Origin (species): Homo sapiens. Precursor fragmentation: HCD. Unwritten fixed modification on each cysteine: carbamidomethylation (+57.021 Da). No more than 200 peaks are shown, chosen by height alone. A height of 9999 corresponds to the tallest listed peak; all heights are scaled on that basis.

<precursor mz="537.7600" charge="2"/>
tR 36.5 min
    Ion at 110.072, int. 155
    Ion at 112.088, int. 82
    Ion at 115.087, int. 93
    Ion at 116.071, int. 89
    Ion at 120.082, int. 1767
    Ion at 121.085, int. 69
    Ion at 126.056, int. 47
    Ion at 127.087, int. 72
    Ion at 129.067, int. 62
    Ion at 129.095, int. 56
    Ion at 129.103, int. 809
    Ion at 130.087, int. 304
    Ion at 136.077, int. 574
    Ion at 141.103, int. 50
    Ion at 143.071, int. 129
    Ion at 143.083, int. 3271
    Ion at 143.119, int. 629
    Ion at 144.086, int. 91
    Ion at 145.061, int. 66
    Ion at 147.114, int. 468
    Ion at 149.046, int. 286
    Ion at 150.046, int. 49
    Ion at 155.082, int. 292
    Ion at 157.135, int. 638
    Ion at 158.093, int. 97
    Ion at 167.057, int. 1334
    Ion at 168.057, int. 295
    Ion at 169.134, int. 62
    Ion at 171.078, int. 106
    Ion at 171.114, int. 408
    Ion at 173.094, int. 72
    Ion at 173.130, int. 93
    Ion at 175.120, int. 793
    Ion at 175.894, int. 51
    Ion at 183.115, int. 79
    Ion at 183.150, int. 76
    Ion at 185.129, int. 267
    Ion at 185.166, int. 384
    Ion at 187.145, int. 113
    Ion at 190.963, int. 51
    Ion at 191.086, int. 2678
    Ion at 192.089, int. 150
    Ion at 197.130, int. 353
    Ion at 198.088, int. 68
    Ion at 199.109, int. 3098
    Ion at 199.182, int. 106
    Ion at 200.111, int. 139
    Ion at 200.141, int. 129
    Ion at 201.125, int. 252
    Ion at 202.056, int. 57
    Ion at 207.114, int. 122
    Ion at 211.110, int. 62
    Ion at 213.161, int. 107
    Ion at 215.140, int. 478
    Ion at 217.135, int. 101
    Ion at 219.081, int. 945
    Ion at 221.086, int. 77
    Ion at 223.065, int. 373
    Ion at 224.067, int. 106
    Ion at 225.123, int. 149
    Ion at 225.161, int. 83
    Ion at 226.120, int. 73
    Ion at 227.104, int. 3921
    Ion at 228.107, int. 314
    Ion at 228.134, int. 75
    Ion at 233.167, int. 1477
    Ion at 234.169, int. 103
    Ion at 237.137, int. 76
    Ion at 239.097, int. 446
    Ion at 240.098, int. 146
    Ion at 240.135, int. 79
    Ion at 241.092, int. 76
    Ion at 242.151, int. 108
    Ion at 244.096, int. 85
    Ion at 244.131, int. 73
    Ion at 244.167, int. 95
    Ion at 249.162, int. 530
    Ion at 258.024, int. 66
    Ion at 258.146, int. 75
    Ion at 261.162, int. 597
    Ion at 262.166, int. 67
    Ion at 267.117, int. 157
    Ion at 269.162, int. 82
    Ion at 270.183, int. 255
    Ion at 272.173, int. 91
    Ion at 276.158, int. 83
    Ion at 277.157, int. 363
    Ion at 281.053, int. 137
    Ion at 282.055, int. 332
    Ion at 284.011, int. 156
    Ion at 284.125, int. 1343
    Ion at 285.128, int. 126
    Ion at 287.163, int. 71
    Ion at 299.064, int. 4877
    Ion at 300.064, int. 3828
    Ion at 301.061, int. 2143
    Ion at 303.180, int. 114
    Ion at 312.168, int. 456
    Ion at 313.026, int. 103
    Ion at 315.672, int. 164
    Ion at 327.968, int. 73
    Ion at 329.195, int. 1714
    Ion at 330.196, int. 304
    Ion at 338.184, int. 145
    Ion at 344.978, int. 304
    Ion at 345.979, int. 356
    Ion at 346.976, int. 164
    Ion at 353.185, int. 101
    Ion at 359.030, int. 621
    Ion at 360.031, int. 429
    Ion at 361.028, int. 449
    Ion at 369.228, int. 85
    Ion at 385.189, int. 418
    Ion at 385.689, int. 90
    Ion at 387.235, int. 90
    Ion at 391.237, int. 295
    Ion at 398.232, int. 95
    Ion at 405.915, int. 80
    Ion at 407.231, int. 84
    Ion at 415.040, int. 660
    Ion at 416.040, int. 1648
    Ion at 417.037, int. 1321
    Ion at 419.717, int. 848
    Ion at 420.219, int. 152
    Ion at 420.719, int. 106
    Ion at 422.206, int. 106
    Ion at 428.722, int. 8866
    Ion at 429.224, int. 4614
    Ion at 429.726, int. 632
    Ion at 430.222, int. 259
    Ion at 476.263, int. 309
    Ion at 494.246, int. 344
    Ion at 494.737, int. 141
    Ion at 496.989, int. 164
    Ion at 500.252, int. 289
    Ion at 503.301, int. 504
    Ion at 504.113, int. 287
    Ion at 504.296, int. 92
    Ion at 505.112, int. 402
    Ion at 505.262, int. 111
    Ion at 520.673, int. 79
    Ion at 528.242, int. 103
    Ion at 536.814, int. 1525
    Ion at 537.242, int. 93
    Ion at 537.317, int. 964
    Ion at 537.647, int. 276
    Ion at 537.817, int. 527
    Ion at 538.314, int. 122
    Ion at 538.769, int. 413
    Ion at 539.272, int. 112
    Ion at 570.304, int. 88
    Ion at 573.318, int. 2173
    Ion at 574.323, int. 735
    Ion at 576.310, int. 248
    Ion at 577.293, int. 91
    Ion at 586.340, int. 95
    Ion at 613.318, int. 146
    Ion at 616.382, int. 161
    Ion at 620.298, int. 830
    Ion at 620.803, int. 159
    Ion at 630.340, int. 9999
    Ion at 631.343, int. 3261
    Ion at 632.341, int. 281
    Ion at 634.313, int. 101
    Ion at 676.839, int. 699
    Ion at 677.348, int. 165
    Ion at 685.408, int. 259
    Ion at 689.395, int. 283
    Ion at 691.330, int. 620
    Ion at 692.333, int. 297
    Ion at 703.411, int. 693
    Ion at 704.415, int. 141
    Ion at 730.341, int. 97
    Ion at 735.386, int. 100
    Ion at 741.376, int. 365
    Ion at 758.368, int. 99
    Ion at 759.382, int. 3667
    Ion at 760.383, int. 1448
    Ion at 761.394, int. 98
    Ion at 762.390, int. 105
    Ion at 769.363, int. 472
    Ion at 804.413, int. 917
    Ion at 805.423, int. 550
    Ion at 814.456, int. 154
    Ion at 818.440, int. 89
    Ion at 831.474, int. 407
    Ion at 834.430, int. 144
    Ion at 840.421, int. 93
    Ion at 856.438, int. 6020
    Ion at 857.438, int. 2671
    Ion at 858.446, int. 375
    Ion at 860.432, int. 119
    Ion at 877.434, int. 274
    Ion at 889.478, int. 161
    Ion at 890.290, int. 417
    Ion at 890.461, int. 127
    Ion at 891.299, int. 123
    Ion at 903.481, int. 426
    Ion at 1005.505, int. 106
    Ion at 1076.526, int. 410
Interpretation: SMPEGPFPGR
Est. probability: 99%
Modified residues: none
Calculated monoisotopic mass: 1073.4964 Da
Mass error: +8.4 ppm
Intensity explained: 54%
Backbone bonds with an ion: 8 of 9
From protein: Protocadherin beta-16 (PCDHB16, Q9NRJ7)
Location: 726-735
Protein's organism: Homo sapiens
Neutral mass: 1073.505 Da
Fragment matches: y6 630.340, y8(2+) 428.722, y8 856.438, y8(2+) iso1 429.224, int PE 227.104, y7 759.382, y6 iso1 631.343, int PE-CO 199.109, a2 191.086, y8 iso1 857.438, y5 573.318, imm F 120.082, y3 329.195, y7 iso1 760.383, int PEG 284.125, b2 219.081, y8-H2O(2+) 419.717, y1 175.120, y5 iso1 574.323, y8(2+) iso2 429.726, y3-NH3 312.168, y8 iso2 858.446, y7-H2O 741.376, y9(2+) 494.246, int PE iso1 228.107, y4 476.263, y3 iso1 330.196, int GP 155.082, y6 iso2 632.341, y6(2+) 315.672, y8-H2O(2+) iso1 420.219, a2 iso1 192.089, y6-NH3 613.318, int PE-CO iso1 200.111, int PEG iso1 285.128, y8-H2O(2+) iso2 420.719, y1-NH3 158.093, imm R-NH3 112.088, int GP-CO 127.087, y5(2+) 287.163, imm F iso1 121.085